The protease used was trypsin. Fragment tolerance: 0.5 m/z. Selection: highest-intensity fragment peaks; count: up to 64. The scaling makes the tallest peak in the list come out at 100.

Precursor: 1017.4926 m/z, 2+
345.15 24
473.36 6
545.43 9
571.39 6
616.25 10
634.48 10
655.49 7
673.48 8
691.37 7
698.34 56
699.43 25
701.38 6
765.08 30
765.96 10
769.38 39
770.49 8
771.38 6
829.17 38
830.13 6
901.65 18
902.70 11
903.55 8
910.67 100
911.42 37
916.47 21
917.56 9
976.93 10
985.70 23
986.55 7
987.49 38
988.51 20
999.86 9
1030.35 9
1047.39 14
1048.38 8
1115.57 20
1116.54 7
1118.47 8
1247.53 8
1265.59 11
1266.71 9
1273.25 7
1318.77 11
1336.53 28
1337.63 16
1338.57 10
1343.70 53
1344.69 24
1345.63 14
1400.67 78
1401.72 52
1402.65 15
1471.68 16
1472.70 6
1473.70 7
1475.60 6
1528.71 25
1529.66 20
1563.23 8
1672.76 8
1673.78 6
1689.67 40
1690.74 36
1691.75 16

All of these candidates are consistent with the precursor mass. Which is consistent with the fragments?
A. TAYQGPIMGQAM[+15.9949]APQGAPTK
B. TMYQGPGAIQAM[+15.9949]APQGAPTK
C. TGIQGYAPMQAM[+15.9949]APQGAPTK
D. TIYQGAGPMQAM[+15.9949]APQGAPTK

The answer is D.

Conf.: 99%
Fragment annotation: y3 +PTK at 345.15 | y5 +GA at 473.36 | y7 +PQ at 698.34 | y8 +A at 769.38 | y9 +M[+15.9949] at 916.47 | y10 +A at 987.49 | y11 +Q at 1115.57 | y13 +PM at 1343.70 | y14 +G at 1400.67 | y15 +A at 1471.68 | y16 +G at 1528.71 | y16++ at 765.08 | y17++ +Q at 829.17 | y18++ +Y at 910.67 | b6 at 634.48 | b7 +G at 691.37 | b10 +PMQ at 1047.39 | b11 +A at 1118.47 | b12 +M[+15.9949] at 1265.59 | b13 +A at 1336.53 | b17 at 1689.67 | b6-H2O at 616.25 | b7-H2O at 673.48 | b12-H2O at 1247.53 | b17-NH3 at 1672.76 | y7 isotope at 699.43 | y8 isotope at 770.49 | y9 isotope at 917.56 | y10 isotope at 988.51 | b10 isotope at 1048.38 | y11 isotope at 1116.54 | b12 isotope at 1266.71 | b13 isotope at 1337.63 | y13 isotope at 1344.69 | y14 isotope at 1401.72 | y15 isotope at 1472.70 | y16 isotope at 1529.66 | b17-NH3 isotope at 1673.78 | b17 isotope at 1690.74